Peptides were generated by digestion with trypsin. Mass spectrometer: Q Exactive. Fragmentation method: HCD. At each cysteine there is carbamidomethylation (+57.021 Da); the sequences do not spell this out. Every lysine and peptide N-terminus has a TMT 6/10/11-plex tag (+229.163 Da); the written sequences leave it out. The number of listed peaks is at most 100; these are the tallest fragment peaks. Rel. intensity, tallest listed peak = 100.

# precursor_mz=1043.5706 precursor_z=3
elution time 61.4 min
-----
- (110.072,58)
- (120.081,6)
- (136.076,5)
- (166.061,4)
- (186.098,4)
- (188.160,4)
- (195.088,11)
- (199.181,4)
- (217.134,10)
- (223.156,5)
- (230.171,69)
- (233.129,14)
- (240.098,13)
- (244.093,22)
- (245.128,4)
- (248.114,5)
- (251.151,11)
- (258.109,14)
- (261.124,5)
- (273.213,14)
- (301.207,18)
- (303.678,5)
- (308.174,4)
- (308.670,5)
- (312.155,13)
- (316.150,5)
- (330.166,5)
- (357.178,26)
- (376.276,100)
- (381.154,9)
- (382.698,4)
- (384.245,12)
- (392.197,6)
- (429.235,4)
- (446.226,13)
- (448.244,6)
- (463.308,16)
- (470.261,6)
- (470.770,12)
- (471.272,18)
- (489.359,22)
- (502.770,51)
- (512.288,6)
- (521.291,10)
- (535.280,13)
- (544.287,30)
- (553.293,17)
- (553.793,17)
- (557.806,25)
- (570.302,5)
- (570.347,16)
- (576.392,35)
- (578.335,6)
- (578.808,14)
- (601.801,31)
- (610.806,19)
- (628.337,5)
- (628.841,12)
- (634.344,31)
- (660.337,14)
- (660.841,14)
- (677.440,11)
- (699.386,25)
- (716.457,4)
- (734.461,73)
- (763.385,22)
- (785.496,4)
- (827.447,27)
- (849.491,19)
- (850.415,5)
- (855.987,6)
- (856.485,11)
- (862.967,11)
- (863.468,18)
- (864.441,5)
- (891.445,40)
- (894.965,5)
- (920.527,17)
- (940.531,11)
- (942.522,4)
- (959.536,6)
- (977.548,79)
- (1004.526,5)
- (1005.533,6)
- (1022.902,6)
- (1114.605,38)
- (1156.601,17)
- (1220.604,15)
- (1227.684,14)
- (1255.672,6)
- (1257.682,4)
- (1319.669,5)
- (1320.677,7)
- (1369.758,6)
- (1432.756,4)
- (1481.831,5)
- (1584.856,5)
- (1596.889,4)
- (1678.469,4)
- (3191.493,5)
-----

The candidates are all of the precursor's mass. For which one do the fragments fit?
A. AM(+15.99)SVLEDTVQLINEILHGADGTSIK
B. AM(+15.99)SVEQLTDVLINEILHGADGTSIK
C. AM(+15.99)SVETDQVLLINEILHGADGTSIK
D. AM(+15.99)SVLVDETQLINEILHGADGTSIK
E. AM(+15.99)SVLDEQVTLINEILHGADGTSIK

Option B. The number of matched b and y ions is 18 for A, 22 for B, 20 for C, 18 for D and 18 for E.

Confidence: confident
Fragment ions: 110.072 [immonium H] | 195.088 [int. HG] | 223.156 [int. LH-CO] | 230.171 [intact tag] | 240.098 [int. EQ-H2O] | 244.093 [int. NE] | 251.151 [int. LH] | 258.109 [int. EQ] | 273.213 [a1+] | 301.207 [b1+] | 308.174 [int. LHG] | 312.155 [int. LTD-H2O] | 316.150 [int. SVE] | 330.166 [int. LTD] | 357.178 [int. VEQ] | 376.276 [y1+] | 381.154 [int. HGAD] | 384.245 [b2-CH4SO+] | 429.235 [int. LTDV] | 448.244 [b2+] | 470.261 [int. VEQL] | 489.359 [y2+] | 535.280 [b3+] | 557.806 [y9++] | 570.347 [b4-CH4SO+] | 576.392 [y3+] | 634.344 [b4+] | 677.440 [y4+] | 699.386 [b5-CH4SO+] | 716.457 [y5-H2O+] | 734.461 [y5+] | 763.385 [b5+] | 827.447 [b6-CH4SO+] | 849.491 [y6+] | 891.445 [b6+] | 920.527 [y7+] | 940.531 [b7-CH4SO+] | 959.536 [y8-H2O+] | 977.548 [y8+] | 1004.526 [b7+] | 1005.533 [b7+ isotope] | 1114.605 [y9+] | 1156.601 [b9-CH4SO+] | 1220.604 [b9+] | 1227.684 [y10+] | 1255.672 [b10-CH4SO+] | 1319.669 [b10+] | 1320.677 [b23++] | 1432.756 [b11+]